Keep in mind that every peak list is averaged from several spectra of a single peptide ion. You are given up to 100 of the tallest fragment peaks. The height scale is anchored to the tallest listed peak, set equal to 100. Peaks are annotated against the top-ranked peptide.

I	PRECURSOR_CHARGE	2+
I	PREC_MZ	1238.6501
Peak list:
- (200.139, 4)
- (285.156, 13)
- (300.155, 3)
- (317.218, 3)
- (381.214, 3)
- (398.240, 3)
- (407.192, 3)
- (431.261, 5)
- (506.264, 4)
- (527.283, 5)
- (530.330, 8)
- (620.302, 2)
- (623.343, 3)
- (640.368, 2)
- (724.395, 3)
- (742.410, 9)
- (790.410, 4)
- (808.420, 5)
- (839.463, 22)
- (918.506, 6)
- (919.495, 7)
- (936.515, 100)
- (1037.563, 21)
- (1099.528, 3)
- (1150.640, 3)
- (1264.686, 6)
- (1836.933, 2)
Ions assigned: 317.218 (y3 +GLK); 431.261 (y4 +N); 530.330 (y5 +V); 742.410 (y7 +PD); 839.463 (y8 +P); 936.515 (y9 +P); 1037.563 (y10 +T); 1150.640 (y11 +I); 1264.686 (y12 +N); 1836.933 (y17); 285.156 (b3 +NLG); 398.240 (b4 +I); 527.283 (b5 +E); 640.368 (b6 +L); 1099.528 (b10); 918.506 (y9-H2O); 919.495 (y9-NH3); 381.214 (b4-NH3); 623.343 (b6-NH3); 724.395 (b7-NH3); 200.139 (a2); 300.155 (int GIE); 407.192 (int PPPD); 506.264 (int PPPDV); 620.302 (int PPPDVN)
Assignment: NLGIELTDDQLNITPPPDVNGLK (99%)
Mods: none; Formula: C108H178N28O38; Monoisotopic mass: 2475.2857 Da; Share of listed intensity explained: 97%; Protein: Catalase HPII (katE, P21179); Residues: 561-583; Taxon: Escherichia coli

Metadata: Sample organism: Escherichia coli. Ions fragmented via HCD.